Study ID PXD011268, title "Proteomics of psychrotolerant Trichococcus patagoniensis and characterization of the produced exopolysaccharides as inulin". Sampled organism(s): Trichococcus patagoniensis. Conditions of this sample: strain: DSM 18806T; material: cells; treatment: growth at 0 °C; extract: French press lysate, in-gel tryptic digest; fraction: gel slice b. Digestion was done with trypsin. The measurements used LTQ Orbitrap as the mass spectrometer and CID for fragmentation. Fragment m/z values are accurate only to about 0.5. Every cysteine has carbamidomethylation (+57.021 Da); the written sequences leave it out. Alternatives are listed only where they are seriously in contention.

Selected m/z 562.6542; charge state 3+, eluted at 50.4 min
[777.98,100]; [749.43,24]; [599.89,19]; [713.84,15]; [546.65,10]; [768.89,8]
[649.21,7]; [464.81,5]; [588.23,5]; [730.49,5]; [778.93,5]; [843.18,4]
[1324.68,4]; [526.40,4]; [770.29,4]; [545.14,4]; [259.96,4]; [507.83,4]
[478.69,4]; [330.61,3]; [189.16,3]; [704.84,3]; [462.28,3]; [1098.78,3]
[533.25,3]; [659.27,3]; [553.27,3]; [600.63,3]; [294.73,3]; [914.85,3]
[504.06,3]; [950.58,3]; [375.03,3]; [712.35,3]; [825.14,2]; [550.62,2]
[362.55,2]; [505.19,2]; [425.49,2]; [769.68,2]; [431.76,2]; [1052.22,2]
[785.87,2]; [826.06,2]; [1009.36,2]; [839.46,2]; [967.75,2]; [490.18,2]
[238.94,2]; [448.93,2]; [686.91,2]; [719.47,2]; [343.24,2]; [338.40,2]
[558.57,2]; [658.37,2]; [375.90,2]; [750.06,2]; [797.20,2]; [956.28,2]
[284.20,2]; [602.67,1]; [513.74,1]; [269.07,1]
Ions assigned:
588.23: y5+
294.73: y5++
659.27: y6+ +A
730.49: y7+ +A
526.40: y10++ +HAL
599.89: y11++ +F
713.84: y13++ +EV
749.43: y14++ +A
777.98: y15++ +G
189.16: b2+ +MG
259.96: b3+ +A
843.18: b8+
478.69: b9++ +L
1324.68: b13+
770.29: b15++ +KS
712.35: y7-H2O+
Proposed peptide: MGAEVFHALAAILKSK
Confidence: near certain, 99%
Modifications: none; Elemental formula: C77H128N20O20S; Precursor mass error: +4.3 ppm; Explained intensity: 61%; Bond coverage: 11 of 15; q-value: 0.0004; Species: Trichococcus patagoniensis